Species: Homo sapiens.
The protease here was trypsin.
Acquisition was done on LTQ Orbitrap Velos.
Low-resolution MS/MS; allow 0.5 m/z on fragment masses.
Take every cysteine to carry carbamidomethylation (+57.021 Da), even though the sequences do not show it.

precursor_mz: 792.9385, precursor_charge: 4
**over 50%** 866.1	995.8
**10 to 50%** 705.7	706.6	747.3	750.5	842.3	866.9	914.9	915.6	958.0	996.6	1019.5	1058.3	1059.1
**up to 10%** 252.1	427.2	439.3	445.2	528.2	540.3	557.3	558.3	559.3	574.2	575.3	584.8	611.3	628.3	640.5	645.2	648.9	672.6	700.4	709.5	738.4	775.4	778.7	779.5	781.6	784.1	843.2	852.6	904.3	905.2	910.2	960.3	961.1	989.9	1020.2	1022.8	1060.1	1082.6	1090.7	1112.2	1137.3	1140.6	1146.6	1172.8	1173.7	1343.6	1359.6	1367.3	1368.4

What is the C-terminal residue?
Arginine, i.e. R.

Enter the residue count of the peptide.
The peptide is 28 residues long.

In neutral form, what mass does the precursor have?
3167.725 Da, obtained as 4 × (m/z − 1.00728).

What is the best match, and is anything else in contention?
- LANQFAIYK[Label:2H(4)]PVTDFFLQLVDAGK[Label:2H(4)]VDDAR[Label:13C(6)] | 99%

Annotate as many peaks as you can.
995.8: y26+++
866.1: y23+++
914.9: y24+++
1019.5: y27+++
842.3: y22+++
958.0: y25+++
705.7: y13++
750.5: y20+++
989.9: y26-H2O+++ or y26-NH3+++
910.2: y16++
852.6: y15++
574.2: b5
252.1: y2
648.9: y12++
645.2: b6
628.3: b6-NH3
557.3: b5-NH3
427.2: b4
584.8: y11++
575.3: b5 iso1

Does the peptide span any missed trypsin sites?
No.

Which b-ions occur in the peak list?
b4, b5 and b6.

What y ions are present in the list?
y2, y11, y12, y13, y15, y16, y20, y22, y23, y24, y25, y26 and y27.

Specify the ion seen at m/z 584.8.
That's y11++ at m/z 584.8, in other words the last 11 residues (LVDAGKVDDAR), charge 2+.